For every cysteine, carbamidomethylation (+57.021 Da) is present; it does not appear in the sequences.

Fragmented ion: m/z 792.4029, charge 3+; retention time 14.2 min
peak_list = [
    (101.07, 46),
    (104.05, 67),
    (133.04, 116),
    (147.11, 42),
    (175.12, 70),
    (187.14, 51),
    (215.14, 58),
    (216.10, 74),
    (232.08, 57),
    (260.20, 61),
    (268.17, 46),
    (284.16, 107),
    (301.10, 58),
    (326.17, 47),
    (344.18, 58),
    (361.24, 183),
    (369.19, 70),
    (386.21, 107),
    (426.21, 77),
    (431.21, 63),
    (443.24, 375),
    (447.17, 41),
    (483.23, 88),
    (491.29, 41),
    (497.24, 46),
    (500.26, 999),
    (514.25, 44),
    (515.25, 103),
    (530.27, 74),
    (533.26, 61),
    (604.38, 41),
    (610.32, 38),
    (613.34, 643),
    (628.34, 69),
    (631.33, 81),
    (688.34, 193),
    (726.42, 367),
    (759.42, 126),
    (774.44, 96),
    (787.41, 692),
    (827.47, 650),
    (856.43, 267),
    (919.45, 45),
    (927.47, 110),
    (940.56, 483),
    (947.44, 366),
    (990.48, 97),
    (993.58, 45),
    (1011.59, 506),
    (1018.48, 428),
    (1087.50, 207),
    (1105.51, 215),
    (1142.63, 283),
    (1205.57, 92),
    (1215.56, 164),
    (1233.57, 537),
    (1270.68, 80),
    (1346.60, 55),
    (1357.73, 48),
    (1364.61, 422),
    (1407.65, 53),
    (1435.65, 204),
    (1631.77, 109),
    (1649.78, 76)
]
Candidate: RLEMTGVCASQMALTLLGGPNR
How sure: firm
Other contenders: -
Modifications: only the fixed ones
Formula: C98H171N31O31S3
Matched intensity: 86%
Bond coverage: 17 of 21
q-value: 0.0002
Measured neutral mass: 2374.187 Da
Order taken from the database: R1-M4, P20-N21
Marked peaks: {"y5": 500.26, "b7": 787.41, "y8": 827.47, "y6": 613.34, "b11": 1233.57, "y10": 1011.59, "y9": 940.56, "b9": 1018.48, "b12": 1364.61, "y4": 443.24, "y7": 726.42, "b8": 947.44, "y11": 1142.63, "b10": 1105.51, "b10-18": 1087.50, "b13": 1435.65, "b6": 688.34, "b11-18": 1215.56, "a7": 759.42, "imm. C(cam)": 133.04, "b15-18": 1631.77, "y3": 386.21, "a9": 990.48, "a11": 1205.57, "y5-17": 483.23, "b5": 631.33, "y12": 1270.68, "y4-17": 426.21, "b15": 1649.78, "b4": 530.27, "int. SQ": 216.10, "y3-17": 369.19, "y1": 175.12, "imm. M": 104.05, "int. LT": 215.14, "int. CA": 232.08, "b12-18": 1346.60, "a13": 1407.65, "int. LT-28": 187.14, "y13": 1357.73, "imm. Q": 101.07, "y10-18": 993.58, "a8": 919.45, "int. CASQ": 447.17}

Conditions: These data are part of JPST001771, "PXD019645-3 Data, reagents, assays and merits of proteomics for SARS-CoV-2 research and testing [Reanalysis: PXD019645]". Conditions of this sample: material: cells. Proteins were subjected to digestion with trypsin. Data were collected on Orbitrap Fusion Lumos.